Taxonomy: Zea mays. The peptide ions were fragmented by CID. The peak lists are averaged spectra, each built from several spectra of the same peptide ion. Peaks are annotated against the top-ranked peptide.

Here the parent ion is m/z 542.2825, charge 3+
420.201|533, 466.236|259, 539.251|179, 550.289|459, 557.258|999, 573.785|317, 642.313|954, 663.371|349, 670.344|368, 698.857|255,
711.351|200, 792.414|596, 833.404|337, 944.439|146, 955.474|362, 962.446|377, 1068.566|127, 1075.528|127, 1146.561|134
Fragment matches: 420.20 -> y4+, 557.26 -> y5+, 670.34 -> y6+, 833.40 -> y7+, 962.45 -> y8+, 1075.53 -> y9+, 1146.56 -> y10+, 573.79 -> y10++, 642.31 -> y11++, 698.86 -> y12++, 466.24 -> y12+++, 550.29 -> b5+, 663.37 -> b6+, 792.41 -> b7+, 955.47 -> b8+, 1068.57 -> b9+, 711.35 -> b12++, 539.25 -> y5-H2O+, 944.44 -> y8-H2O+
Peptide call: DLLHAIEYLHSEGK
Conf.: near certain
Formula: C73H113N19O23
Share of listed intensity explained: 100%
Cleavages seen: 10 of 13